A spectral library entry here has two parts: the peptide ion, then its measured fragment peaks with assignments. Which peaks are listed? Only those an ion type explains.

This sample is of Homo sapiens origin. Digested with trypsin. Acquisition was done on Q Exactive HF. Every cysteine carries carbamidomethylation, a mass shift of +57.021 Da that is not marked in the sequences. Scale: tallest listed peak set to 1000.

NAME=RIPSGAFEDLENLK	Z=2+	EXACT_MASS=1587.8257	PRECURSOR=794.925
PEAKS
120.082, 1000 Imm-F; 129.103, 813 y1-H2O;
130.087, 544 y1-NH3; 147.114, 513 y1;
242.188, 430 y2-H2O; 242.199, 91 a2;
260.199, 327 y2; 270.194, 141 b2;
339.168, 93 internal LEN-H2O; 357.178, 108 internal LEN;
357.216, 98 y3-NH3; 374.242, 167 y3;
487.243, 94 b9^2+; 582.337, 146 b6;
616.368, 93 y5; 729.406, 157 b7;
786.409, 152 parent-NH3^2+; 858.448, 192 b8;
973.481, 901 b9; 1086.557, 146 b10;
1187.607, 99 a11; 1215.597, 147 b11
P(correct): 99%

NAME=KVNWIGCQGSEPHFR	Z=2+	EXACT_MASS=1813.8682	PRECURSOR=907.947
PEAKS
159.092, 141 Imm-W; 175.120, 178 y1;
200.176, 72 a2; 210.161, 76 b2-H2O;
228.171, 57 b2; 235.120, 83 internal PH;
273.135, 221 internal NW-CO; 301.130, 211 internal NW;
322.188, 64 y2; 324.204, 78 b3-H2O;
325.187, 109 b3-NH3; 342.213, 80 b3;
400.197, 78 internal VNW; 414.214, 98 internal NWI;
500.298, 115 a4; 511.267, 62 b4-NH3;
528.295, 53 b4; 539.273, 84 y4-NH3;
556.301, 495 y4; 613.382, 110 a5;
624.347, 39 b5-NH3; 641.377, 79 b5;
829.398, 188 y7; 899.430, 42 parent-NH3^2+;
940.427, 45 y8-NH3; 957.450, 105 y8;
1117.482, 134 y9; 1157.477, 94 y10-NH3;
1174.507, 1000 y10; 1270.572, 45 y11-NH3;
1287.591, 383 y11; 1473.664, 102 y12;
1587.712, 67 y13; 1588.710, 71 y13 M+1
P(correct): 99%